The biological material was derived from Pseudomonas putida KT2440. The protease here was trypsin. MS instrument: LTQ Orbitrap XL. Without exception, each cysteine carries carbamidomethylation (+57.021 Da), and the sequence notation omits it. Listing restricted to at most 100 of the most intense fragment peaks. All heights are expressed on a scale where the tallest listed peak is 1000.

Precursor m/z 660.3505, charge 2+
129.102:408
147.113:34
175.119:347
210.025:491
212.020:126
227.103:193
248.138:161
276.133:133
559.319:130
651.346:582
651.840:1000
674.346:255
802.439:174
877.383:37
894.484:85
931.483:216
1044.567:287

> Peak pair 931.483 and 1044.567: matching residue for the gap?
A difference of 113.084 is observed; it matches leucine or isoleucine (L/I), residue mass 113.084.

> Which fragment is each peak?
ion	m/z
precursor-NH3++	651.840
precursor-H2O++	651.346
y1	175.119
y9	1044.567
y6	674.346
y8	931.483
y7	802.439
a2	248.138
b2	276.133
y5	559.319

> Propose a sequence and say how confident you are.
1. QFIEKDAALER (prob. 99%)

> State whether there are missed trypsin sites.
1 missed: after K5.

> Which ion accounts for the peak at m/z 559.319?
Ion: y5. m/z: 559.319. Corresponds to the last 5 residues (AALER), charge 1+.